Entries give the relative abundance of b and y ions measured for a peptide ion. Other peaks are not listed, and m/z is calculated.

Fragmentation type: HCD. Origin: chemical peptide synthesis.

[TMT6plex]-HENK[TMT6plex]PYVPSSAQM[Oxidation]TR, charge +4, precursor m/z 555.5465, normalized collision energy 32
175.119 : 4.0 = y1,
248.639 : 1.0 = b2(2+),
276.134 : 1.0 = y4(2+),
276.167 : 2.0 = y2,
305.661 : 6.0 = b3(2+),
311.652 : 2.0 = y5(2+),
323.196 : 41.0 = b4(3+),
355.547 : 41.0 = b5(3+),
367.229 : 4.0 = b1,
409.901 : 42.0 = b6(3+),
423.202 : 4.0 = y3,
442.924 : 8.0 = b7(3+),
447.211 : 46.0 = y8(2+),
475.275 : 5.0 = b8(3+),
484.290 : 80.0 = b4(2+),
496.272 : 3.0 = b2,
496.745 : 1.0 = y9(2+),
532.816 : 2.0 = b5(2+),
551.261 : 11.0 = y4,
610.315 : 1.0 = b3,
614.348 : 87.0 = b6(2+),
622.298 : 7.0 = y5,
663.882 : 100.0 = b7(2+),
709.330 : 18.0 = y6,
755.925 : 4.0 = b9(2+),
796.362 : 21.0 = y7,
799.441 : 2.0 = b10(2+),
893.415 : 49.0 = y8

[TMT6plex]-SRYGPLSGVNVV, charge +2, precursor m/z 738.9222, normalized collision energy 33
217.155 : 3.9 = y2,
452.266 : 2.0 = b6(2+),
524.293 : 5.9 = b8(2+),
573.827 : 17.7 = b9(2+),
574.320 : 7.8 = y6,
630.849 : 100.0 = b10(2+),
680.383 : 39.2 = b11(2+),
903.525 : 2.0 = b6,
1047.578 : 2.0 = b8,
1146.647 : 3.9 = b9,
1260.690 : 5.9 = b10

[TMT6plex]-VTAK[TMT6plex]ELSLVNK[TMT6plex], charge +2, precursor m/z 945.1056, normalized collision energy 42
329.239 : 100.0 = b1,
376.276 : 79.0 = y1,
430.286 : 68.0 = b2,
490.319 : 90.0 = y2,
494.316 : 15.0 = b5(2+),
501.323 : 42.0 = b3,
550.858 : 14.0 = b6(2+),
589.387 : 44.0 = y3,
594.374 : 30.0 = b7(2+),
650.916 : 6.0 = b8(2+),
694.948 : 4.0 = y8(2+),
700.450 : 9.0 = b9(2+),
702.471 : 26.0 = y4,
730.466 : 7.0 = y9(2+),
757.471 : 3.0 = b10(2+),
780.990 : 8.0 = y10(2+),
789.503 : 29.0 = y5,
858.581 : 46.0 = b4,
902.587 : 19.0 = y6,
987.624 : 63.0 = b5,
1031.630 : 19.0 = y7,
1100.708 : 32.0 = b6,
1187.740 : 44.0 = b7,
1300.824 : 17.0 = b8,
1388.888 : 5.0 = y8,
1399.892 : 12.0 = b9,
1459.925 : 4.0 = y9,
1513.935 : 6.0 = b10,
1560.973 : 6.0 = y10

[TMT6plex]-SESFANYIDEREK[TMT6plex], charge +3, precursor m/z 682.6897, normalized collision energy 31
317.202 : 1.0 = b1,
331.213 : 11.0 = y3(2+),
376.276 : 7.0 = y1,
395.735 : 100.0 = y4(2+),
446.245 : 5.0 = b2,
453.248 : 1.0 = y5(2+),
505.318 : 6.0 = y2,
533.277 : 2.0 = b3,
591.322 : 2.0 = y7(2+),
648.343 : 2.0 = y8(2+),
680.345 : 5.0 = b4,
683.862 : 3.0 = y9(2+),
751.382 : 6.0 = b5,
757.396 : 4.0 = y10(2+),
771.375 : 3.0 = b11(2+),
790.462 : 2.0 = y4,
800.912 : 11.0 = y11(2+),
835.897 : 4.0 = b12(2+),
865.425 : 17.0 = b6,
905.489 : 1.0 = y5,
1028.489 : 7.0 = b7,
1141.573 : 3.0 = b8,
1256.600 : 31.0 = b9,
1385.642 : 3.0 = b10

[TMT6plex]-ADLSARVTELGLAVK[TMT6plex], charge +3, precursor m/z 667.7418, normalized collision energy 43
301.207 : 17.0 = b1,
376.276 : 100.0 = y1,
416.234 : 36.0 = b2,
422.248 : 12.0 = b6(2+),
471.782 : 2.0 = b7(2+),
475.344 : 37.0 = y2,
529.318 : 30.0 = b3,
530.334 : 6.0 = y8(2+),
546.381 : 24.0 = y3,
586.827 : 8.0 = b9(2+),
616.350 : 16.0 = b4,
643.369 : 3.0 = b10(2+),
659.465 : 3.0 = y4,
671.880 : 13.0 = b11(2+),
687.387 : 9.0 = b5,
716.487 : 18.0 = y5,
728.422 : 28.0 = b12(2+),
763.941 : 15.0 = b13(2+),
793.496 : 7.0 = y13(2+),
942.557 : 5.0 = b7,
1059.661 : 3.0 = y8,
1172.647 : 3.0 = b9,
1342.753 : 3.0 = b11

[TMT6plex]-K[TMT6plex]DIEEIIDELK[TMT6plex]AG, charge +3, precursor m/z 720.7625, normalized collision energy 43
294.218 : 3.0 = b1(2+),
351.731 : 80.0 = b2(2+),
408.273 : 10.0 = b3(2+),
472.794 : 48.0 = b4(2+),
504.334 : 26.0 = y3,
537.316 : 100.0 = b5(2+),
544.332 : 3.0 = y8(2+),
587.428 : 4.0 = b1,
593.858 : 26.0 = b6(2+),
617.418 : 15.0 = y4,
650.400 : 6.0 = b7(2+),
702.455 : 15.0 = b2,
707.913 : 23.0 = b8(2+),
746.461 : 16.0 = y5,
772.435 : 9.0 = b9(2+),
815.539 : 4.0 = b3,
861.488 : 22.0 = y6,
944.582 : 8.0 = b4,
974.572 : 10.0 = y7,
1073.624 : 18.0 = b5,
1087.656 : 2.0 = y8,
1186.708 : 4.0 = b6,
1216.699 : 2.0 = y9,
1414.819 : 3.0 = b8,
1543.862 : 2.0 = b9

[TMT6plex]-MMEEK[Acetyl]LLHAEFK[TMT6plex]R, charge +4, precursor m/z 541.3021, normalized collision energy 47
175.119 : 44.0 = y1,
178.130 : 7.0 = y2(3+),
339.533 : 15.0 = y6(3+),
340.226 : 19.0 = y3(2+),
361.211 : 100.0 = b1,
404.748 : 5.0 = y4(2+),
440.266 : 64.0 = y5(2+),
492.251 : 63.0 = b2,
508.796 : 82.0 = y6(2+),
565.338 : 43.0 = y7(2+),
621.294 : 77.0 = b3,
621.880 : 18.0 = y8(2+),
679.445 : 9.0 = y3,
706.932 : 6.0 = y9(2+),
750.336 : 50.0 = b4,
808.488 : 6.0 = y4,
879.525 : 21.0 = y5,
920.442 : 23.0 = b5,
1016.584 : 7.0 = y6,
1033.526 : 6.0 = b6

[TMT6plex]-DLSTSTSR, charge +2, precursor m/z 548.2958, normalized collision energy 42
175.119 : 100.0 = y1,
262.151 : 8.0 = y2,
345.197 : 42.0 = b1,
458.281 : 20.0 = b2,
545.313 : 22.0 = b3,
551.278 : 8.0 = y5,
638.310 : 13.0 = y6,
646.361 : 18.0 = b4,
733.393 : 26.0 = b5,
751.394 : 61.0 = y7,
834.441 : 6.0 = b6